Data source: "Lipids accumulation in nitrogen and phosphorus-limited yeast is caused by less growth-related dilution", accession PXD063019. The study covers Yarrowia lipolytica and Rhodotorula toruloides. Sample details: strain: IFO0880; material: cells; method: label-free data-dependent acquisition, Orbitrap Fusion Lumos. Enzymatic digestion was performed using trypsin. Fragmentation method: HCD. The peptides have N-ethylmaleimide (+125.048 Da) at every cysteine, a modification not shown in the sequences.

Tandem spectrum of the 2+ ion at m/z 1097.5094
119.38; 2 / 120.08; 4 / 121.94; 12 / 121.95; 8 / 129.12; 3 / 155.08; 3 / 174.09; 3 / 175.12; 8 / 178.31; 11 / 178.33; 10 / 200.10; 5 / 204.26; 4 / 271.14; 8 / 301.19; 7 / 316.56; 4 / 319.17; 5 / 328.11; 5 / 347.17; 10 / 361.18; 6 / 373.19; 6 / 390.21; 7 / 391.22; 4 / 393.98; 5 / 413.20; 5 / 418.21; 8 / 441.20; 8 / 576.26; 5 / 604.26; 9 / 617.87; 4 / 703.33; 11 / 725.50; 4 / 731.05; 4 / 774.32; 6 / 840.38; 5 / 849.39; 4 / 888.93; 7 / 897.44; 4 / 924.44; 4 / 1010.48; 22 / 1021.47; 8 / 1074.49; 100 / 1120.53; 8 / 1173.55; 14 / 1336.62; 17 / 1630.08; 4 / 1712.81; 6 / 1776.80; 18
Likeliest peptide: AGAFAPN[+0.9840]DIYVPAGNTGM[+15.9949]EPGK (0.85)
Explained intensity: 69%; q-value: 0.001; Neutral mass: 2193.004 Da
Explained peaks:
* 301.19 = y3
* 849.39 = y8
* 1074.49 = y11
* 1173.55 = y12
* 1336.62 = y13
* 840.38 = y16^2
* 1776.80 = y17
* 924.44 = y18^2
* 200.10 = b3
* 347.17 = b4
* 418.21 = b5
* 1021.47 = b10
* 1120.53 = b11
* 413.20 = y4-17
* 1010.48 = y11-64
* 1712.81 = y17-64
* 319.17 = a4
* 390.21 = a5
* 155.08 = internal PG
* 328.11 = internal PN[+0.9840]D
* 441.20 = internal PN[+0.9840]DI
* 604.26 = internal PN[+0.9840]DIY
* 703.33 = internal PN[+0.9840]DIYV
* 120.08 = imm(F)